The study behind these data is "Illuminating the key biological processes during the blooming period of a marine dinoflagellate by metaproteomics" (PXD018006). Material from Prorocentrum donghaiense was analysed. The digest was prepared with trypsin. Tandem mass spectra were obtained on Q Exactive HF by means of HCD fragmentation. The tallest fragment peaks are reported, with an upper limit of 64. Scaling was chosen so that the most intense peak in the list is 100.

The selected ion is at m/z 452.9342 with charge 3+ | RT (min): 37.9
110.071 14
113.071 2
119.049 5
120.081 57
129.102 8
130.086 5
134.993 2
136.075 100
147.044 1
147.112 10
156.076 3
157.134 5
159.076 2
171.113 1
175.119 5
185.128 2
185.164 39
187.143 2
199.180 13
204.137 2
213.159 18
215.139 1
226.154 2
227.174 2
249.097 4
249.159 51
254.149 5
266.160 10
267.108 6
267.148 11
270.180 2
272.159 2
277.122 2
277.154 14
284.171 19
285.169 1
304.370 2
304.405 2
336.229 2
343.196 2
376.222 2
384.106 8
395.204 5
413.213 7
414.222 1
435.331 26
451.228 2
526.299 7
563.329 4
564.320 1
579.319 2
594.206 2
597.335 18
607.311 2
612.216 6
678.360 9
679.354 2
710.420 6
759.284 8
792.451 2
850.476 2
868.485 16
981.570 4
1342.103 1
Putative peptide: YIVLGTIAIEHK
Probability correct: 0.99
Modifications: none | Elemental formula: C64H105N15O17 | Calculated mass: 1355.7813 Da | Precursor error: -0.4 ppm | Intensity explained: 68% | Residues the ladder does not order: Y1-I2, G5-T6
Labelled peaks:
m/z 147.112: y1
m/z 284.171: y2
m/z 413.213: y3
m/z 526.299: y4
m/z 597.335: y5
m/z 710.420: y6
m/z 868.485: y8
m/z 981.570: y9
m/z 277.154: b2
m/z 376.222: b3
m/z 129.102: y1-H2O
m/z 130.086: y1-NH3
m/z 266.160: y2-H2O
m/z 395.204: y3-H2O
m/z 579.319: y5-H2O
m/z 850.476: y8-H2O
m/z 249.159: a2
m/z 157.134: internal IA-CO
m/z 159.076: internal GT
m/z 171.113: internal LG
m/z 185.128: internal IA
m/z 185.164: internal IV-CO
m/z 187.143: internal TI-CO
m/z 213.159: internal IV
m/z 215.139: internal TI
m/z 249.097: internal EH-H2O
m/z 254.149: internal LGT-H2O
m/z 267.108: internal EH
m/z 270.180: internal VLG
m/z 272.159: internal LGT
m/z 343.196: internal GTIA
m/z 451.228: internal AIEH
m/z 110.071: imm(H)
m/z 136.075: imm(Y)